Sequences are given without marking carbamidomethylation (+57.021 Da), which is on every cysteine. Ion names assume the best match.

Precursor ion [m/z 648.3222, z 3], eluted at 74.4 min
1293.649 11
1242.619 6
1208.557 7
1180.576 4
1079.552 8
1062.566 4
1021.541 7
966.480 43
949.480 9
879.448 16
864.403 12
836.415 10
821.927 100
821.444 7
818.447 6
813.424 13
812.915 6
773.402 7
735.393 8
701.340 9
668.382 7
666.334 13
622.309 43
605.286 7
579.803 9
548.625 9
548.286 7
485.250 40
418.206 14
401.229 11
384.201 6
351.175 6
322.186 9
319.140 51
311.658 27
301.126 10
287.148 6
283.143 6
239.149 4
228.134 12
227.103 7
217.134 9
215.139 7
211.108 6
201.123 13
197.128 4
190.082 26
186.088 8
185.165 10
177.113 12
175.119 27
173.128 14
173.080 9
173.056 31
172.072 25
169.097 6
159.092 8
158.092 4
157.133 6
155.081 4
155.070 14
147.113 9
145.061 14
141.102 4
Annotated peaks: 175.119 [y1 +R], 322.186 [y2 +F], 485.250 [y3 +Y], 622.309 [y4 +H], 311.658 [y4++], 735.393 [y5 +I], 879.448 [y7 +GS], 966.480 [y8 +S], 1242.619 [y10 +YI], 773.402 [y12++ +FR], 821.927 [y13++ +P], 548.286 [y13+++], 173.056 [b2 +DG], 701.340 [b6], 351.175 [b6++], 864.403 [b7 +Y], 158.092 [y1-NH3], 605.286 [y4-NH3], 812.915 [y13-H2O++], 145.061 [a2], 173.128 [internal-IS-CO], 186.088 [internal-GQ], 201.123 [internal-IS], 401.229 [internal-PFR], 548.625 [y13+++ 13C]
Interpretation: DGQPFRYISGSIHYFR
Match confidence: confident, 99%
Modified residues: none
Calculated monoisotopic mass: 1941.9486 Da
Backbone bonds with an ion: 12 of 15
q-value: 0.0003
Taxon: Equus caballus
Observed mass: 1941.945 Da
Order taken from the database: D1-G2, F5-R6, G10-S11

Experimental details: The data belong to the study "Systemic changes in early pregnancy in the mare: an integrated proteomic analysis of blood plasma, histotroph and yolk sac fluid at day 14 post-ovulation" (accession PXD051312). The sample comes from Equus caballus. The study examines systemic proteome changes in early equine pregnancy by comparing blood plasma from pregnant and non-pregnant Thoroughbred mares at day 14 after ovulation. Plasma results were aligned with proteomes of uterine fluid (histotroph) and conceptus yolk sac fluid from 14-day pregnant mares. Protease for the digest: trypsin. For these spectra the fragmentation method was HCD.